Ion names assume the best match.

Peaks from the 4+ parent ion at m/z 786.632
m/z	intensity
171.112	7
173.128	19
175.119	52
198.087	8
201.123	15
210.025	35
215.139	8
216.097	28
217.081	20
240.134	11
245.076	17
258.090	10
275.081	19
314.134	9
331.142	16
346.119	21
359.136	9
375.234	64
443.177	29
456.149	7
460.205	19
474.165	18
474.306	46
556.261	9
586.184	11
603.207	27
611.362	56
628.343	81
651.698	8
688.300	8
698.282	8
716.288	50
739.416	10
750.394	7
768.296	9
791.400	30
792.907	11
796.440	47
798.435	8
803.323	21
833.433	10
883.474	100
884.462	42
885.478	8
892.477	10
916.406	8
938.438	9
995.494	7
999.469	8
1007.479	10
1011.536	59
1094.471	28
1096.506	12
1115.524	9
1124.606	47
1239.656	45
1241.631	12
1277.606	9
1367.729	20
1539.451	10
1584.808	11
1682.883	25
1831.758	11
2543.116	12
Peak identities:
175.119	y1 +R
375.234	y3 +TV
474.306	y4 +V
611.362	y5 +H
739.416	y6 +Q
796.440	y7 +G
883.474	y8 +S
1011.536	y9 +Q
1124.606	y10 +L
1367.729	y12 +KD
1682.883	y15 +VSE
258.090	b2 +C[Carbamidomethyl]P
359.136	b3 +T
474.165	b4 +D
603.207	b5 +E
716.288	b6 +L
803.323	b7 +S
916.406	b8 +L
833.433	y15-NH3++
456.149	b4-H2O
698.282	b6-H2O
331.142	a3
688.300	a6
171.112	AV internal
173.128	LS-CO internal
198.087	TN-H2O internal
201.123	LS internal
215.139	LT internal
216.097	TN internal
217.081	TD internal
245.076	DE internal
275.081	NC[Carbamidomethyl] internal
314.134	PTD internal
346.119	NC[Carbamidomethyl]A internal
443.177	PTDE internal
460.205	SEKD internal
556.261	PTDEL internal
Best match: C[Carbamidomethyl]PTDELSLTNC[Carbamidomethyl]AVVSEKDLQSGQHVTVR 0.99
Formula: C129H215N39O48S2
Bond coverage: 18 of 27
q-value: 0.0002
Neutral mass: 3142.499 Da
Residues whose order the peaks leave open: C1-P2, T9-V13, V14-E16, K17-D18, T26-V27

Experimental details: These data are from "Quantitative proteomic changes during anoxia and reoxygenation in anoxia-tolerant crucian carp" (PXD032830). Sample details: organism: Carassius carassius. Digested with trypsin. Instrument: Q Exactive.